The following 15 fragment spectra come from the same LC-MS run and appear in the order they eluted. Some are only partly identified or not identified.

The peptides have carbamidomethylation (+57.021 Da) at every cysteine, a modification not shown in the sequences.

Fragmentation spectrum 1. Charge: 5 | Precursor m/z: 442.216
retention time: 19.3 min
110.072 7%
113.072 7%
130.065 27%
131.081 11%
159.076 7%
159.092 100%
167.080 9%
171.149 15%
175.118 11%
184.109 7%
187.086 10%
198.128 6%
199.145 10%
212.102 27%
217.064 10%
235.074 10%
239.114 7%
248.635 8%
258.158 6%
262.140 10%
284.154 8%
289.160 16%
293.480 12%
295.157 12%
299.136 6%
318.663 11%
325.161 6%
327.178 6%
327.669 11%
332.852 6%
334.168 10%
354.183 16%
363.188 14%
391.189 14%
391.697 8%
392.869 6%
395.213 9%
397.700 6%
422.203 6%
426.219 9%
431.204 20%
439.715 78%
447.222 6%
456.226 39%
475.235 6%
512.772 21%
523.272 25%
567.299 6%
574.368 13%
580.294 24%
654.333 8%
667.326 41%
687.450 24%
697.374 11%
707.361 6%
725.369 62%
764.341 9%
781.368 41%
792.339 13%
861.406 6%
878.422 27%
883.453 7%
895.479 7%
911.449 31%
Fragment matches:
159.092,imm W
439.715,y8++
725.369,b7
667.326,y6
781.368,y7
456.226,b8++
911.449,b8
878.422,y8
212.102,PN internal
523.272,y4
580.294,y5
512.772,b9++
431.204,y8-NH3++
354.183,b7-H2O++
289.160,y2
363.188,b7++
391.189,y7++
293.480,y8+++
327.669,b6++
131.081,AS-CO internal
697.374,a7
318.663,b6-H2O++
175.118,y1
217.064,M[Oxidation]S-H2O internal
334.168,y6++
262.140,y4++
235.074,M[Oxidation]S internal
764.341,y7-NH3
426.219,y3
395.213,b3
284.154,b5++
248.635,b4++
654.333,b6
110.072,imm H
239.114,HT internal
883.453,a8
184.109,PN-CO internal
159.076,AS internal
299.136,PNS internal
861.406,y8-NH3
707.361,b7-H2O
475.235,y9++
258.158,b2
447.222,b8-H2O++
567.299,b5
325.161,y6-H2O++
Candidates:
  TRHTASAWLM[Oxidation]SAPNSGPHNR (secure, 99%)
Bonds covered: 17 of 19 | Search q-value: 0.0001 | Species: Homo sapiens | Observed mass: 2206.044 Da

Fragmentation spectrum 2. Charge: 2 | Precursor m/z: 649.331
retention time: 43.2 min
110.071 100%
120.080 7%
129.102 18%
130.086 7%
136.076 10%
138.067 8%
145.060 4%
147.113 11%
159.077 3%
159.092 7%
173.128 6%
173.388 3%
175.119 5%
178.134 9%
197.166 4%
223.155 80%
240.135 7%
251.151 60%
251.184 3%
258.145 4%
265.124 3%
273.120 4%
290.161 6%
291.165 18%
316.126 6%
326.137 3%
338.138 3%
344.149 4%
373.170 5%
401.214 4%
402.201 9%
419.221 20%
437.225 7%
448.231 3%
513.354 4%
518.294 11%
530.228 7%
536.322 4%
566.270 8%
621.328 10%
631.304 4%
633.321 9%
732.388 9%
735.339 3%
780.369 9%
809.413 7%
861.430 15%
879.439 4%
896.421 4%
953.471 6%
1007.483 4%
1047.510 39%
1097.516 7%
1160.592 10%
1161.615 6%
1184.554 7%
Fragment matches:
110.071,imm H
223.155,a2
251.151,b2
1047.510,y9
419.221,y4
291.165,y3
129.102,y1-H2O
861.430,y8
518.294,y5
147.113,y1
1160.592,y10
633.321,y6
732.388,y7
402.201,y4-NH3
780.369,b6
566.270,b4
530.228,WEVD internal
159.092,imm W
437.225,b3
130.086,y1-NH3
879.439,b7
1007.483,b8
401.214,y4-H2O
273.120,QGS internal
145.060,GS internal
Candidates:
  HLWEVDVQGSK (secure, 99%)
Bonds covered: 9 of 10 | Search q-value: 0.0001 | Species: Homo sapiens | Observed mass: 1296.647 Da

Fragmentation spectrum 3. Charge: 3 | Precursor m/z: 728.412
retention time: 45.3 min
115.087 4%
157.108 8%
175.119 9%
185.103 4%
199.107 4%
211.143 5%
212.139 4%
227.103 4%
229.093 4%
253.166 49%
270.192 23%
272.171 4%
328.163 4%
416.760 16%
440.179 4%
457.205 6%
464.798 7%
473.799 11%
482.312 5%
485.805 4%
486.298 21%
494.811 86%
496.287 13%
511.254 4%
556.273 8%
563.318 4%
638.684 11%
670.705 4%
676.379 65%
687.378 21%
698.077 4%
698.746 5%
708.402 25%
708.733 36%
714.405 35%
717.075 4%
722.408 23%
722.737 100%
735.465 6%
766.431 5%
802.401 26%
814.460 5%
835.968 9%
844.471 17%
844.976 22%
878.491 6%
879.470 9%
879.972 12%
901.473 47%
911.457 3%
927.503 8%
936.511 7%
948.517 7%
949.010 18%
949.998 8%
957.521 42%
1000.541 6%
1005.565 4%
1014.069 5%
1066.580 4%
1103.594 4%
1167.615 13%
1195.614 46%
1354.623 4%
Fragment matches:
722.737,parent-NH3+++
494.811,y8++
253.166,b2-NH3
1195.614,b10
957.521,y16++
270.192,b2
722.408,parent-H2O+++
844.976,y14++ isotope
486.298,y8-NH3++
949.010,y16-NH3++
844.471,y14++
1167.615,a10
496.287,b4
638.684,y16+++
175.119,y1
835.968,y14-NH3++
157.108,y1-H2O
948.517,y16-H2O++
735.465,y6
482.312,y4
211.143,PL internal
1066.580,b9
227.103,PE internal
272.171,y2
199.107,PE-CO internal
Candidates:
  LRPEPCISLEPRPRPLPR (probable, 90%)
Bonds covered: 8 of 17 | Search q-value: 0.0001 | Species: Homo sapiens | Observed mass: 2182.214 Da

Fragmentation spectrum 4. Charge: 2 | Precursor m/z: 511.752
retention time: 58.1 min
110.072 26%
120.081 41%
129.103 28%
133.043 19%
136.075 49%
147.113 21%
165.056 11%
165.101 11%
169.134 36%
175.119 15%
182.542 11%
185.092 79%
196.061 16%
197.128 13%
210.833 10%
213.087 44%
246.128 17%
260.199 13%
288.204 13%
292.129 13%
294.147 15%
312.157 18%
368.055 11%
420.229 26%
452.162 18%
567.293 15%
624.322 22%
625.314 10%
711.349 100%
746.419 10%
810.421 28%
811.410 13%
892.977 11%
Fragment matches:
711.349,y6
185.092,a2
213.087,b2
120.081,imm F
169.134,PV-CO internal
129.103,y1-H2O
810.421,y7
420.229,y3
624.322,y5
147.113,y1
133.043,imm C(cam)
312.157,b3
452.162,SGFC internal
567.293,y4
294.147,b3-H2O
292.129,SGF internal
197.128,PV internal
260.199,y2
Candidates:
  DPVSGFCLK (secure, 99%)
Bonds covered: 7 of 8 | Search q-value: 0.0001 | Species: Homo sapiens | Observed mass: 1021.489 Da

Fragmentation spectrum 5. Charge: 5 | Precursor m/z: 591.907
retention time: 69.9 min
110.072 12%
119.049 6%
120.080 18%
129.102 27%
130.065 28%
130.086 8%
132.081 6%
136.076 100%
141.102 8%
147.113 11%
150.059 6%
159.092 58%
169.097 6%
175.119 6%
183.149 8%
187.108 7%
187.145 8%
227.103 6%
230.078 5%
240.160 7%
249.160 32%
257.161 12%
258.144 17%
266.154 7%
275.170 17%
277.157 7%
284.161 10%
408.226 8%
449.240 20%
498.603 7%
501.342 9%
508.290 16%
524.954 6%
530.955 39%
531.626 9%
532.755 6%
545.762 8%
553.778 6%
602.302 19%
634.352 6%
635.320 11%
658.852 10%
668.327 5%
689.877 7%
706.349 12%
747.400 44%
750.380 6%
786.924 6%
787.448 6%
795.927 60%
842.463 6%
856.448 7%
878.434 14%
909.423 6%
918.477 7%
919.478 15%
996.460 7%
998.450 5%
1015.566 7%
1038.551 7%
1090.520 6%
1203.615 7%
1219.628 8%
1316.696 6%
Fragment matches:
136.076,imm Y
795.927,y14++
159.092,imm W
747.400,y13++
530.955,y14+++
249.160,a2
129.102,y1-H2O
258.144,y2-NH3
275.170,y2
878.434,b7
110.072,imm H
257.161,y2-H2O
147.113,y1
501.342,y4
130.086,y1-NH3
1038.551,y9
498.603,y13+++
689.877,y12-H2O++
277.157,b2
227.103,PE internal
634.352,y11++
786.924,y14-H2O++
532.755,b8++
668.327,PPETKD internal
Candidates:
  YLDKTEQWSTLPPETKDHAVDLIQK (probable, 90%)
Bonds covered: 10 of 24 | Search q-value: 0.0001 | Observed mass: 2954.499 Da

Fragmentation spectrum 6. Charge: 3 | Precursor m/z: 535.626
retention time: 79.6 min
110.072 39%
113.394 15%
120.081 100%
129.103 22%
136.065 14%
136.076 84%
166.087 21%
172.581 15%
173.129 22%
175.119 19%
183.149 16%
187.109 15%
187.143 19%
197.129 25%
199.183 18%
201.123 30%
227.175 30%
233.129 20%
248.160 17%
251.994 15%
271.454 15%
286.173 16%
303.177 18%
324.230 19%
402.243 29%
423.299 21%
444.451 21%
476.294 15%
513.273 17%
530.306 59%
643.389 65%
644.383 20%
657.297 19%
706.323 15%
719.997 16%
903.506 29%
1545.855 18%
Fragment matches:
136.076,imm Y
643.389,y5
530.306,y4
201.123,b2
402.243,y3
903.506,y7
173.129,a2
175.119,y1
303.177,y2
513.273,y4-NH3
Candidates:
  VTISVSDPYIQVQR (secure, 99%)
Bonds covered: 7 of 13 | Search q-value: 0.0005 | Species: Homo sapiens | Observed mass: 1603.856 Da

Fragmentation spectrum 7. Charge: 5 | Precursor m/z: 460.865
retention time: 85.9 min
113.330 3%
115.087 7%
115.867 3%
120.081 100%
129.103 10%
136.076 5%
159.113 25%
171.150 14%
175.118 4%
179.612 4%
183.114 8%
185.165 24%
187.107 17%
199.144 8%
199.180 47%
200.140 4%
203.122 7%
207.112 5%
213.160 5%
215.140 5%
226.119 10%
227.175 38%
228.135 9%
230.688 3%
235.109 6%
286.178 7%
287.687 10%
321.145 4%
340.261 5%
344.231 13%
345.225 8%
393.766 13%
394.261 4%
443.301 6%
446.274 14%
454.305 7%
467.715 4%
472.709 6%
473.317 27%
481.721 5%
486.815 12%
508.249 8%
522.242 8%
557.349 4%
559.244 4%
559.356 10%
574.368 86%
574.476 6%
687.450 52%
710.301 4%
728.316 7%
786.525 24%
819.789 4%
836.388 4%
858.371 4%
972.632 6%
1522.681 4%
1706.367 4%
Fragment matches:
120.081,imm F
574.368,y5
687.450,y6
199.180,a2
227.175,b2
473.317,y4
159.113,SV-CO internal
185.165,VI-CO internal
786.525,y7
187.107,SV internal
171.150,VV-CO internal
393.766,y7++
344.231,y6++
486.815,y9++
226.119,PQ internal
129.103,y1-H2O
287.687,y5++
228.135,LN internal
199.144,VV internal
286.178,SVV internal
454.305,b4
443.301,y8++
972.632,y9
235.109,SF internal
213.160,VI internal
340.261,b3
215.140,IT internal
207.112,SF-CO internal
200.140,y3-NH3++
557.349,y5-NH3
Candidates:
  ILLNPQDKDGSFSVVITGLRK (probable, 90%)
Bonds covered: 9 of 20 | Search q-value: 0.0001 | Species: Homo sapiens | Observed mass: 2299.289 Da

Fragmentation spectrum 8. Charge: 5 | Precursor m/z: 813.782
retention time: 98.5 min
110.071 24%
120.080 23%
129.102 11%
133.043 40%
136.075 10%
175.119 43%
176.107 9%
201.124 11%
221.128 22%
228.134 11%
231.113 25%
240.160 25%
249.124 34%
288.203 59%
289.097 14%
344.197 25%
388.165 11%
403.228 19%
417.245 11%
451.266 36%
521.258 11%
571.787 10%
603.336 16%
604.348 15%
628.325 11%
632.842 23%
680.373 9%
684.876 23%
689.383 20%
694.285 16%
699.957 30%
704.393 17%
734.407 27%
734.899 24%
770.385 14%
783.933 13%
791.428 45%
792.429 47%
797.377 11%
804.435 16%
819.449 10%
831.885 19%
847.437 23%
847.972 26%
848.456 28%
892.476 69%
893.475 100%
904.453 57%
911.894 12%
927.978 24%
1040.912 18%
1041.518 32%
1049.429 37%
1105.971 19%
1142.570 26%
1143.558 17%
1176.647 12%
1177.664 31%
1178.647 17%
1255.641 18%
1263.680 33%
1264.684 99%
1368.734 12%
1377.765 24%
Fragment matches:
904.453,y8
175.119,y1
133.043,a1
1049.429,b18++
1041.518,y9
699.957,b18+++
734.407,y13++
847.972,y16++
1142.570,y10
110.071,imm H
927.978,y17++
120.080,imm F
847.437,y7
684.876,y12++
1105.971,b19++
831.885,b15++
1040.912,b18-NH3++
1255.641,y11
289.097,CGA internal
783.933,y14++
1368.734,y12
911.894,b16++
388.165,CGAV internal
521.258,y9++
628.325,y11++
417.245,y3
228.134,GAV internal
819.449,y15++
571.787,y10++
Candidates:
  CPQAACHSALRPQGQCCDLCGAVVLLTHGPAFDLER (probable, 90%)
Bonds covered: 16 of 35 | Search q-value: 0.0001 | Species: Homo sapiens | Observed mass: 4063.874 Da

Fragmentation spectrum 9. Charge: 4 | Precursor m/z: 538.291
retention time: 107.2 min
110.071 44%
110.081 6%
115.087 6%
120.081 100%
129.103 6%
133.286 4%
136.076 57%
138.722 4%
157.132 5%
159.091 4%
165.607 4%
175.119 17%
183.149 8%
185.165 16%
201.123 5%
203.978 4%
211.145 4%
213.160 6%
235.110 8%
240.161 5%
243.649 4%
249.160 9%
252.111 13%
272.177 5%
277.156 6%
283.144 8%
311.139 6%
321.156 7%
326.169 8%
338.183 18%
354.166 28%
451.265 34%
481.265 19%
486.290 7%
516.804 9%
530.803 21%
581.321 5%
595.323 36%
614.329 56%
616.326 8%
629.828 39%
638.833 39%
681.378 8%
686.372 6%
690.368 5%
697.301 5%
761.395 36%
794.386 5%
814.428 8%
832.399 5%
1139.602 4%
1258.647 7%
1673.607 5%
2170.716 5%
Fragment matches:
120.081,imm F
136.076,imm Y
614.329,y4
110.071,imm H
638.833,b11++
629.828,b11-H2O++
595.323,b10++
761.395,y5
451.265,y3
530.803,b9++
481.265,b8++
338.183,y2
175.119,y1
252.111,b2
249.160,YL-CO internal
283.144,FY-CO internal
321.156,y2-NH3
1258.647,b11-H2O
311.139,FY internal
277.156,YL internal
686.372,b12-H2O++
201.123,TV internal
Candidates:
  HNLLRPETVESLFYLYR (secure, 99%)
Bonds covered: 10 of 16 | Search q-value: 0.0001 | Species: Homo sapiens | Observed mass: 2149.135 Da

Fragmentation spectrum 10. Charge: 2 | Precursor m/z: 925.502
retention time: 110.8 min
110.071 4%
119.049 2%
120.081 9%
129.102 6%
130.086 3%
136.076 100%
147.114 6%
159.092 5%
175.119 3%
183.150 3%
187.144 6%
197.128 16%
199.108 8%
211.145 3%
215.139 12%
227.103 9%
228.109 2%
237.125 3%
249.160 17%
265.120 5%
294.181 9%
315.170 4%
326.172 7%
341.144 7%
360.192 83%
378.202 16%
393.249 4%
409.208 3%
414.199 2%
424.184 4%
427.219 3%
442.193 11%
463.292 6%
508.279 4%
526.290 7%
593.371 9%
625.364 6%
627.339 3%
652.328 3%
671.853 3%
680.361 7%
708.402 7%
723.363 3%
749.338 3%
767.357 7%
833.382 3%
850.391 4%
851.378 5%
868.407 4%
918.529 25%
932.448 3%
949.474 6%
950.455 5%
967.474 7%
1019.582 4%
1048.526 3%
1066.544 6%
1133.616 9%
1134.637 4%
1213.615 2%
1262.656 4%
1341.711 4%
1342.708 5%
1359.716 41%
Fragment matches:
136.076,imm Y
360.192,b3-H2O
1359.716,y12
918.529,y8
197.128,b2-H2O
378.202,b3
215.139,b2
442.193,PENT internal
1133.616,y10
593.371,y5
227.103,PE internal
294.181,y2
120.081,imm F
199.108,TP internal
326.172,PID internal
708.402,y6
341.144,PEN internal
526.290,PIDTV internal
680.361,y12++
187.144,a2
129.102,y1-H2O
147.114,y1
265.120,TY internal
1342.708,y12-H2O isotope
1341.711,y12-H2O
1262.656,y11
1019.582,y9
393.249,y3
652.328,PENTPI internal
427.219,TPID internal
237.125,TY-CO internal
671.853,y12-NH3++
183.150,IP-CO internal
130.086,y1-NH3
211.145,IP internal
228.109,PE internal isotope
Candidates:
  LTYIPENTPIDTVVFK (secure, 99%)
Bonds covered: 12 of 15 | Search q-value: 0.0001 | Species: Homo sapiens | Observed mass: 1848.989 Da

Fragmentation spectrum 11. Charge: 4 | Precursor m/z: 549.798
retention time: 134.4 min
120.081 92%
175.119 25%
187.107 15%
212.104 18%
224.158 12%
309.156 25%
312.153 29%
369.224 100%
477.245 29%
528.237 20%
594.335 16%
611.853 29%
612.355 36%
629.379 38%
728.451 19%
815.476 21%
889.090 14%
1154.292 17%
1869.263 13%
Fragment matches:
369.224,y3
120.081,imm F
629.379,y5
612.355,y5-NH3
611.853,y11++
312.153,PVD internal
309.156,PPN internal
175.119,y1
815.476,y7
728.451,y6
212.104,PN internal
187.107,b2
Candidates:
  VSFPVDSELPPNVSVFIPPR (probable, 90%)
Bonds covered: 7 of 19 | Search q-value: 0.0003 | Observed mass: 2195.163 Da

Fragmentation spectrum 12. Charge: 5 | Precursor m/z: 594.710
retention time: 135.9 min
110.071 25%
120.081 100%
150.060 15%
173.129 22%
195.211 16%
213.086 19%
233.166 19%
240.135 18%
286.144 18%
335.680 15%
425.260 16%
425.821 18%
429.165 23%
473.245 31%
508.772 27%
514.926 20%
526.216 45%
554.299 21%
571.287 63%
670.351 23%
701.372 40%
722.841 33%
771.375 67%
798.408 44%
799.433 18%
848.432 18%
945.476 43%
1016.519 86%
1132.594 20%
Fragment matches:
120.081,imm F
1016.519,y8
771.375,y13++
571.287,b5
526.216,PPDTD internal
798.408,b7
945.476,b8
701.372,y5
722.841,y12++
473.245,b8++
508.772,y8++
110.071,imm H
670.351,b6
554.299,y4
213.086,PD internal
848.432,y6
286.144,b5++
425.260,y3
335.680,b6++
Candidates:
  LRDADVQFLASVLPPDTDPAFFEHLR (probable, 90%)
Bonds covered: 11 of 25 | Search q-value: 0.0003 | Species: Homo sapiens | Observed mass: 2968.514 Da

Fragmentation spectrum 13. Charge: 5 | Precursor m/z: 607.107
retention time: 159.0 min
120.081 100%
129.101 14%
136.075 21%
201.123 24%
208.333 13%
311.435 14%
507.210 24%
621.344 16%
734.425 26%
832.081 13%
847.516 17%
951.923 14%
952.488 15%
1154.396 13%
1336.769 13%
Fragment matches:
120.081,imm F
734.425,y6
507.210,b4
136.075,imm Y
847.516,y7
621.344,y5
952.488,y17-H2O++
129.101,y1-H2O
Candidates:
  LYDDIDFDIEEFAKDVGAQILLHSHK (uncertain, 60%)
Observed mass: 3030.499 Da

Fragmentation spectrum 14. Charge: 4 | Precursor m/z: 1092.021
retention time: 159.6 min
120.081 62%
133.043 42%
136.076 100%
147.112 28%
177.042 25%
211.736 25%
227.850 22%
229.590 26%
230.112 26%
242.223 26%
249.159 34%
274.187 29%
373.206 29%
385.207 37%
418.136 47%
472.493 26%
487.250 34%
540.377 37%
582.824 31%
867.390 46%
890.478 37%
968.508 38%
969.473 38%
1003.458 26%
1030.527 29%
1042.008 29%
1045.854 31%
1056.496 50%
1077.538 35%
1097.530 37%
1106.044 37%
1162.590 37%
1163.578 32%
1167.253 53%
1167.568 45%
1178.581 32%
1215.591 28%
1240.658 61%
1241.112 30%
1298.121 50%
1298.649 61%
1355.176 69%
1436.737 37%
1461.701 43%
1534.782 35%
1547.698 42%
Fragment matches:
136.076,imm Y
120.081,imm F
1298.121,y22++
867.390,b7
133.043,imm C(cam)
385.207,LDGV internal
1097.530,y18-NH3++
1106.044,y18++
890.478,y7
1162.590,y19++
1077.538,b9
1534.782,y13
249.159,a2
487.250,y4
373.206,y3
1042.008,y17++
147.112,y1
Candidates:
  LYGEQEFPICQEYLDGVIQFYHTTIESVDFQKNPEK (probable, 90%)
Bonds covered: 11 of 35 | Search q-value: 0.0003 | Species: Homo sapiens | Observed mass: 4364.055 Da

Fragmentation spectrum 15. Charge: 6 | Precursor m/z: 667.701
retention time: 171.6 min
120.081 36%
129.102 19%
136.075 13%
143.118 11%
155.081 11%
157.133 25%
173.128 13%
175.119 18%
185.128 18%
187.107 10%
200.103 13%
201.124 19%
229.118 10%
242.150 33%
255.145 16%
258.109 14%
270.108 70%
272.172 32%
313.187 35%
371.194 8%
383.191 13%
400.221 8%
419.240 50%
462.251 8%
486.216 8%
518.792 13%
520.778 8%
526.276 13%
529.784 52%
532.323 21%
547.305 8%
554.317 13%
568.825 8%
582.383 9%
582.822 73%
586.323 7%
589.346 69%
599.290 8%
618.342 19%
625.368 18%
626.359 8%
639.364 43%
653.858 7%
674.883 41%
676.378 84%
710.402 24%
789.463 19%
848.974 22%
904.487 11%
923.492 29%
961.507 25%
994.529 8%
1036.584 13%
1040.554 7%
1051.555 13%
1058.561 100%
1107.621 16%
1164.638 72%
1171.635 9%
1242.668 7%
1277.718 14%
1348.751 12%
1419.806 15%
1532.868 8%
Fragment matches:
1058.561,y10
676.378,y6
582.822,b11++
1164.638,b11
270.108,PGD internal
589.346,y5
529.784,y10++
419.240,y3
639.364,b12++
674.883,b13++
120.081,imm F
313.187,b3
242.150,QL internal
272.172,y2
923.492,b8
961.507,y9
157.133,a2
710.402,b14++
532.323,y4
789.463,y7
201.124,LS internal
175.119,y1
185.128,b2
255.145,y2-NH3
1107.621,b10
1419.806,b14
258.109,QE internal
1277.718,b12
200.103,AQ internal
554.317,b10++
518.792,b9++
383.191,LPGD internal
1036.584,b9
173.128,LS-CO internal
1348.751,b13
904.487,y8
155.081,PG internal
229.118,DL internal
187.107,VS internal
1171.635,y11
520.778,y10-H2O++
486.216,QELD internal
1532.868,b15
400.221,SLQA internal
462.251,b8++
371.194,LQE internal
586.323,y11++
1040.554,y10-H2O
Candidates:
  IAQLRPEDLAGLAALQELDVSNLSLQALPGDLSGLFPR (secure, 99%)
Bonds covered: 21 of 37 | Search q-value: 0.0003 | Species: Homo sapiens | Observed mass: 4000.162 Da

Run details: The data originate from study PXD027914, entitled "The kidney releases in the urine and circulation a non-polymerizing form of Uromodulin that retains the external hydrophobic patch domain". The sample under study is from Homo sapiens. The peptides result from digestion with trypsin. Method used for fragmentation: HCD.